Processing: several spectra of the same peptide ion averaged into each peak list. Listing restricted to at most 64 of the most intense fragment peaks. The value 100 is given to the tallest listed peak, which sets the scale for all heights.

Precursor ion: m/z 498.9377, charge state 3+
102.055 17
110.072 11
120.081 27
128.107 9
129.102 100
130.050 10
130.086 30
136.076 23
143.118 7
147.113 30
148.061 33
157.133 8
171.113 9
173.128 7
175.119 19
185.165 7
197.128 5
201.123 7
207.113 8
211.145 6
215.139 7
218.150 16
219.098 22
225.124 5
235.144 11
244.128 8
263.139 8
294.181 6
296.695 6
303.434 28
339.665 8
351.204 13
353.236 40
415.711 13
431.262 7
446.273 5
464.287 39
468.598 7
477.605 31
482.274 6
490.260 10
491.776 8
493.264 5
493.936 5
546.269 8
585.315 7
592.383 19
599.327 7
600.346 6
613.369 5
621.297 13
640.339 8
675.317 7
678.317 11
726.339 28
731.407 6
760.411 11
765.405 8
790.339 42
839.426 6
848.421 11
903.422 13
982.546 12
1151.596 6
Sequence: M[Oxidation]RIEEDLKLGFK 99%
Modified residues: oxidation on M1; Calculated mass: 1493.7912 Da; Matched intensity: 52%; From protein: GMP reductase (guaC, P60560); Order not fixed by the main ion series: M1-E4
Fragment ions: 102.055 [immonium E]; 120.081 [immonium F]; 129.102 [y(1)-H2O]; 130.086 [y(1)-NH3]; 147.113 [y(1)]; 294.181 [y(2)]; 296.695 [y(5)++]; 351.204 [y(3)]; 353.236 [y(6)++]; 446.273 [y(4)-H2O]; 464.287 [y(4)]; 477.605 [prec-CH4SO+++]; 482.274 [b(4)-CH4SO]; 493.264 [prec-NH3+++]; 546.269 [b(4)]; 592.383 [y(5)]; 675.317 [b(5)]; 726.339 [b(6)-CH4SO]; 790.339 [b(6)]; 839.426 [b(7)-CH4SO]; 903.422 [b(7)]

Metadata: Species of origin: Escherichia coli. The peptide ions were fragmented by HCD.